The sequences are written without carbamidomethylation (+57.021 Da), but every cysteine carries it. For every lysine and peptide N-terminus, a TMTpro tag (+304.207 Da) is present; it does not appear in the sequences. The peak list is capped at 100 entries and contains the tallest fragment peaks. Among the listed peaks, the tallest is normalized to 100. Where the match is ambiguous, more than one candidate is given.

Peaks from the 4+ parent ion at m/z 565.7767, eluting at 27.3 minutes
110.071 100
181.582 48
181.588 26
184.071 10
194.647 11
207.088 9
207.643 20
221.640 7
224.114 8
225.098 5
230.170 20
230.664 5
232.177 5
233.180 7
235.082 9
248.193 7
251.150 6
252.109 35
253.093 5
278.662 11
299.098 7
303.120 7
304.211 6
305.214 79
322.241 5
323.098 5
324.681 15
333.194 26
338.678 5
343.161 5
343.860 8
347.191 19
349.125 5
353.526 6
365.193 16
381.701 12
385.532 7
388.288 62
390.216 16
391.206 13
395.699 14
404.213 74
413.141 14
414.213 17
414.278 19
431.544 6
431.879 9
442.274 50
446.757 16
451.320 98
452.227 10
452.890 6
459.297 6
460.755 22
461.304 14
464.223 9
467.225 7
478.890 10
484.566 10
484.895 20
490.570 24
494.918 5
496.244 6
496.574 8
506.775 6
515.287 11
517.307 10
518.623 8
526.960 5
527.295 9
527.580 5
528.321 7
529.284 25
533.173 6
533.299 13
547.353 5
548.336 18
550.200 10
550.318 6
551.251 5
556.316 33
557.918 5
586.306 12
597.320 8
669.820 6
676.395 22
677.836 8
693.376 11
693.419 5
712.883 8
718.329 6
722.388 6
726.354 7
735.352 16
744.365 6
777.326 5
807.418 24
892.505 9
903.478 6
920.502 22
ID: HNHNIHNS(+79.97)NDQNK
How sure: 99%
Elemental formula: C78[13C]14H145N28[15N]4O32P
Mass error: -0.6 ppm
Share of listed intensity explained: 53%
Backbone bonds with an ion: 9 of 12
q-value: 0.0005
Source protein: Uncharacterized protein (PF3D7_0723300, Q8IBM0)
Location: 269-281
Species: Plasmodium falciparum
Precursor neutral mass: 2259.078 Da
Stretches of unproven order: S8-D10, Q11-N12
Assignments:
ion	m/z
y1 +K	451.320
y3 +QN	693.419
b1 +H	442.274
b1++	221.640
b2 +N	556.316
b2++	278.662
b3 +H	693.376
b3++	347.191
b4 +N	807.418
b4++	404.213
b5 +I	920.502
b5++	460.755
b6++ +H	529.284
b7++ +N	586.306
b7+++	391.206
y2-H2O	547.353
y2-NH3	548.336
y3-NH3	676.395
y9-H2O++	718.329
b3-NH3++	338.678
b4-NH3++	395.699
b5-NH3	903.478
b9-H3PO4++	677.836
b10-H3PO4++	735.352
a1	414.278
a2	528.321
a5	892.505
NH-CO internal	224.114
IH internal	251.150
NH internal	252.109
HNI internal	365.193
immonium H	110.071
tag ion	305.214

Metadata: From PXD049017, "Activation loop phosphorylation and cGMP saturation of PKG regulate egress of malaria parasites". Organism: Plasmodium falciparum 3D7. Sample conditions: strain: 3D7; material: schizonts; treatment: compound 2 for 2 h then washout for 15 min; extract: phosphopeptides (SMOAC TiO2 and Fe-NTA), high pH reversed-phase fraction; tmt mix: PKG-GFP control, pkg T695A and pkg T695E lines (rapamycin treated), 3 biological x 2 technical replicates; fraction: 4. Digestion of the proteins employed trypsin. Setup: Orbitrap Eclipse, HCD.